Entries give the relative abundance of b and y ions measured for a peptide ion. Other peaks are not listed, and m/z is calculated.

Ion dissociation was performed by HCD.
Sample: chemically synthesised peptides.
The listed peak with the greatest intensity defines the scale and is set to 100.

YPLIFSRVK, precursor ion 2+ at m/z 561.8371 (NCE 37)
147.113 5 y_1
246.181 2 y_2
261.123 36 b_2
318.695 1 y_5^2+
374.207 15 b_3
375.237 3 y_6^2+
402.282 3 y_3
431.779 4 y_7^2+
439.250 1 b_7^2+
480.305 28 y_8^2+
487.292 4 b_4
489.314 20 y_4
636.383 100 y_5
749.467 99 y_6
862.551 76 y_7
877.493 1 b_7
959.604 18 y_8

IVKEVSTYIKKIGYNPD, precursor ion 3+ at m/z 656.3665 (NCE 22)
134.045 12 y_1
213.160 28 b_2
231.098 62 y_2
345.140 4 y_3
470.297 5 b_4
749.401 11 y_13^2+
806.404 6 y_7
811.979 7 b_14^2+
813.922 28 y_14^2+
869.001 52 b_15^2+
877.970 100 y_15^2+
920.509 6 b_8
927.504 11 y_16^2+
934.499 5 y_8
1033.593 4 b_9

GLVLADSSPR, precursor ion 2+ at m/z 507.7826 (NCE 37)
171.113 55 b_2
175.119 9 y_1
270.181 41 b_3
272.172 11 y_2
359.204 6 y_3
383.265 2 b_4
446.236 93 y_4
454.302 1 b_5
561.263 43 y_5
632.300 100 y_6
745.384 83 y_7
844.452 18 y_8

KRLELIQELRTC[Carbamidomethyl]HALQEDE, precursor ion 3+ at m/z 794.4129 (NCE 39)
148.060 63 y_1
263.087 39 y_2
285.203 16 b_2
320.711 15 b_5^2+
377.253 11 b_6^2+
505.803 5 b_8^2+
527.330 32 b_4
640.414 43 b_5
690.920 13 b_11^2+
753.498 27 b_6
770.935 100 b_12^2+
839.464 87 b_13^2+
874.983 30 b_14^2+
881.557 8 b_7
931.525 12 b_15^2+
995.554 11 b_16^2+
1010.599 31 b_8

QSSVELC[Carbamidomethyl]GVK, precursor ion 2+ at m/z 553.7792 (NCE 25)
147.113 17 y_1
216.098 15 b_2
303.203 13 y_3
402.718 10 y_7^2+
463.233 26 y_4
576.317 50 y_5
705.360 100 y_6
804.428 16 y_7
891.460 44 y_8
978.492 17 y_9

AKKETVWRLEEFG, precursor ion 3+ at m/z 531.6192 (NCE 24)
200.139 2 b_2
223.108 15 y_2
328.234 1 b_3
329.200 2 b_6^2+
352.150 1 y_3
422.240 1 b_7^2+
457.277 1 b_4
468.732 1 y_7^2+
481.193 1 y_4
500.290 2 b_8^2+
518.267 1 y_8^2+
556.832 2 b_9^2+
558.325 1 b_5
594.277 1 y_5
621.354 10 b_10^2+
657.393 1 b_6
685.875 100 b_11^2+
697.359 1 y_11^2+
759.409 17 b_12^2+
761.407 1 y_12^2+
936.457 2 y_7
999.573 1 b_8
1370.743 1 b_11

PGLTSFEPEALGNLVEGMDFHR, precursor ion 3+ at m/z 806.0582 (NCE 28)
155.081 15 b_2
175.119 10 y_1
268.166 20 b_3
312.178 5 y_2
369.213 14 b_4
381.671 8 y_6^2+
446.193 10 y_7^2+
456.245 7 b_5
459.246 12 y_3
495.727 16 y_8^2+
552.269 5 y_9^2+
574.273 12 y_4
603.314 10 b_6
609.290 6 y_10^2+
637.801 12 y_11^2+
694.343 7 y_12^2+
705.314 9 y_5
729.862 6 y_13^2+
732.356 55 b_7
762.335 59 y_6
829.409 2 b_8
842.909 59 y_15^2+
891.378 100 y_7
907.431 13 y_16^2+
958.452 12 b_9
980.965 10 y_17^2+
990.446 55 y_8
1024.481 18 y_18^2+
1029.489 28 b_10
1075.005 19 y_19^2+
1103.530 9 y_9
1121.528 2 b_21^2+
1131.547 3 y_20^2+
1142.573 14 b_11
1160.057 6 y_21^2+
1199.594 10 b_12
1217.573 6 y_10
1274.595 15 y_11
1313.637 26 b_13
1387.679 4 y_12
1426.721 10 b_14
1525.790 2 b_15
1684.811 2 y_15